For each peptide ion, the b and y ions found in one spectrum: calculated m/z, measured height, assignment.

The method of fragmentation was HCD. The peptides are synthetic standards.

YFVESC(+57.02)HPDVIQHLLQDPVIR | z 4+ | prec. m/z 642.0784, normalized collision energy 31
484.324/100.0 y4
752.392/64.0 y19^3+
840.494/56.0 y7
311.139/51.0 b2
821.967/36.0 y14^2+
727.410/29.0 y6
953.578/26.0 y8
719.369/22.0 y18^3+
801.414/17.0 y20^3+
676.355/15.0 y17^3+
175.119/14.0 y1
545.822/14.0 y9^2+
599.351/12.0 y5
1090.637/11.0 y9
890.497/8.0 y15^2+
594.000/7.0 y15^3+
1014.028/7.0 y17^2+
647.344/5.0 y16^3+
715.928/5.0 y12^2+
1078.549/5.0 y18^2+
1218.695/4.0 y10
410.207/3.0 b3
477.293/3.0 y8^2+
548.314/3.0 y14^3+
773.441/3.0 y13^2+
288.203/2.0 y2
538.245/2.0 b13^3+
666.393/2.0 y11^2+
970.512/2.0 y16^2+
609.851/1.0 y10^2+

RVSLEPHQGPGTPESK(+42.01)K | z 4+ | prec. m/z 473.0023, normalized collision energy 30
315.676/100.0 y5^2+
630.346/60.0 y5
579.804/57.0 b11^2+
502.767/49.0 b9^2+
585.336/42.0 b5
404.250/29.0 y3
533.293/29.0 y4
474.257/22.0 b8^2+
819.447/12.0 b7
410.227/10.0 b7^2+
456.293/10.0 b4
147.113/7.0 y1
317.218/6.0 y2
343.209/3.0 b3
420.555/3.0 b12^3+
551.294/3.0 b10^2+
682.388/3.0 b6
947.506/3.0 b8
1004.527/3.0 b9

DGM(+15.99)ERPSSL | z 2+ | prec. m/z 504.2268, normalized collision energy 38
688.362/100.0 y6
132.102/82.0 y1
559.320/56.0 y5
219.134/52.0 y2
892.419/45.0 y8
403.219/36.0 y4
173.056/35.0 b2
605.235/25.0 b5
320.091/19.0 b3
835.398/17.0 y7
876.352/13.0 b8
789.320/11.0 b7
306.166/7.0 y3
303.121/3.0 b5^2+
351.647/2.0 b6^2+
395.163/2.0 b7^2+
418.203/2.0 y7^2+

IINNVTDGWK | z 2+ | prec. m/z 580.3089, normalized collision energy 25
933.442/100.0 y8
227.175/25.0 b2
606.288/22.0 y5
819.400/15.0 y7
1046.526/13.0 y9
705.357/9.0 y6
523.767/8.0 y9^2+
390.214/6.0 y3
341.218/5.0 b3
554.330/5.0 b5
147.113/4.0 y1
467.225/4.0 y8^2+
505.241/4.0 y4
455.261/3.0 b4
1013.505/1.0 b9

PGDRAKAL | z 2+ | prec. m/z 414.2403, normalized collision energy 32
730.421/100.0 y7
348.693/67.0 b7^2+
625.342/46.0 b6
132.102/37.0 y1
313.174/35.0 b6^2+
696.379/22.0 b7
203.139/21.0 y2
673.399/12.0 y6
558.372/9.0 y5
155.081/8.0 b2
426.210/8.0 b4
270.108/5.0 b3
497.247/5.0 b5
331.234/4.0 y3

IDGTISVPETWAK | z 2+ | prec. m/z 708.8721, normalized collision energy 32
731.372/100.0 y6
917.473/58.0 y8
1030.557/21.0 y9
229.118/19.0 b2
830.441/17.0 y7
387.187/16.0 b4
505.277/14.0 y4
404.229/9.0 y3
1188.626/9.0 y11
286.140/8.0 b3
1303.653/7.0 y12
147.113/4.0 y1
218.150/4.0 y2
1131.604/3.0 y10
634.320/2.0 y5

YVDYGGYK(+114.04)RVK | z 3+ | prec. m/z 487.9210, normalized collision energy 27
600.312/100.0 y9^2+
649.846/31.0 y10^2+
542.799/22.0 y8^2+
461.267/12.0 y7^2+
263.139/7.0 b2
921.526/4.0 y7
432.756/3.0 y6^2+
378.166/2.0 b3
644.420/2.0 y4
147.113/1.0 y1
402.282/1.0 y3
807.484/1.0 y5
864.505/1.0 y6

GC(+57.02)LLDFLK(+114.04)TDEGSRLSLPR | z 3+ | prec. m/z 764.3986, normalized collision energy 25
924.484/100.0 y15^2+
981.026/76.0 y16^2+
866.971/45.0 y14^2+
736.894/37.0 y12^2+
1037.568/36.0 y17^2+
331.143/35.0 b3
793.436/32.0 y13^2+
218.059/31.0 b2
615.826/18.0 y11^2+
507.788/11.0 y9^2+
444.228/8.0 b4
559.254/5.0 b5
885.526/5.0 y8
443.267/4.0 y8^2+
706.323/4.0 b6
819.407/4.0 b7
1061.545/4.0 b8
565.302/3.0 y10^2+
1014.569/2.0 y9
1277.620/2.0 b10
175.119/1.0 y1

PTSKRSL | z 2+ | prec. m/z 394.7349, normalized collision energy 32
691.410/100.0 y6
590.362/67.0 y5
346.208/10.0 y6^2+
503.330/10.0 y4
199.108/9.0 b2
375.235/5.0 y3
295.685/3.0 y5^2+
329.188/2.0 b6^2+
657.368/2.0 b6
132.102/1.0 y1